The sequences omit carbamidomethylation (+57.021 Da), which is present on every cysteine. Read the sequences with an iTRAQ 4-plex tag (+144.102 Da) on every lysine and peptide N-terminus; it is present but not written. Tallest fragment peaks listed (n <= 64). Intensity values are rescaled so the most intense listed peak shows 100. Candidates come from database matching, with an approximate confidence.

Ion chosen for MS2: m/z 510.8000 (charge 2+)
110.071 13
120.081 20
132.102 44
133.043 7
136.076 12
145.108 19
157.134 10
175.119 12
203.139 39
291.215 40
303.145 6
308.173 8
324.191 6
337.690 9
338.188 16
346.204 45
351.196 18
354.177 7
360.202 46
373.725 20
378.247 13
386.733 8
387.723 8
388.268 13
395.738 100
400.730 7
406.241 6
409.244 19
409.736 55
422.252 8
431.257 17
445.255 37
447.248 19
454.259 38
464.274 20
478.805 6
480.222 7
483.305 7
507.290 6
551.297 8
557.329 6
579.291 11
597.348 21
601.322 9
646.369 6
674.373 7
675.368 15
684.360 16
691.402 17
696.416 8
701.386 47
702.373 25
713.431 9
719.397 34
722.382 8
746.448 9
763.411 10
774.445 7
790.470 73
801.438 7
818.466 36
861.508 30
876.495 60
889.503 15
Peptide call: YRPGTVAL (prob. 95%)
Mods: only the fixed ones
Formula: C44[13C]3H77N12[15N]O12
Share of listed intensity explained: 49%
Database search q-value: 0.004
Measured neutral mass: 1019.585 Da
Residues the ladder does not order: P3-T5
Marked peaks: 132.102 y1, 136.076 immonium Y, 145.108 cleaved tag, 203.139 y2, 308.173 b1, 351.196 b5-H2O++, 360.202 b5++, 400.730 b6-H2O++, 409.736 b6++, 445.255 b7++, 447.248 b2-NH3, 464.274 b2, 557.329 y6, 601.322 b4-NH3, 691.402 a5, 701.386 b5-H2O, 702.373 b5-NH3, 713.431 y7, 719.397 b5, 790.470 a6, 801.438 b6-NH3, 818.466 b6, 861.508 a7, 889.503 b7

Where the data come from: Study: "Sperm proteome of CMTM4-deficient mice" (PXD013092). The sample originates from Mus musculus. The sample: material: sperm; itraq mix: Cmtm4 knockout and wild type. Protease: trypsin. Mass spectrometer used: Q Exactive.